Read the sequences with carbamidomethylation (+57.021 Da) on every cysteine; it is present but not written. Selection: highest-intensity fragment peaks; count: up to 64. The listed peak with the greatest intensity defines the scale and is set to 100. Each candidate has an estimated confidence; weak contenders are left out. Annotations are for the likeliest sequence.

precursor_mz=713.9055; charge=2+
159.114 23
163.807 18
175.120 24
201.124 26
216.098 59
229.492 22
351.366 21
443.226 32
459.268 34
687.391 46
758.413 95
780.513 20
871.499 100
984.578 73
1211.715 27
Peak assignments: {"y1": 175.120, "y4": 459.268, "y6": 687.391, "y7": 758.413, "y8": 871.499, "y9": 984.578, "y11": 1211.715, "b2": 216.098, "b4": 443.226}
Proposed sequence: NTNLLLALDNLGR (0.99)
Formula: C61H107N19O20
Calculated monoisotopic mass: 1425.7940 Da
Share of listed intensity explained: 79%
Backbone bonds with an ion: 7 of 12
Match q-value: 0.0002
Observed mass: 1425.796 Da
Peptide ends: one end was not made by the enzyme

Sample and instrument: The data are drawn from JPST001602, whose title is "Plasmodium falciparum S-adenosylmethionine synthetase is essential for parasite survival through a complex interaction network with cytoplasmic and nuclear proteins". Sample details: organism: Plasmodium falciparum; strain: NF54; extract: streptavidin pull-down of biotinylated proteins; method: nanoLC-MS/MS Orbitrap Exploris 480 DDA positive mode. The enzyme used for digestion was trypsin. Fragmentation: HCD.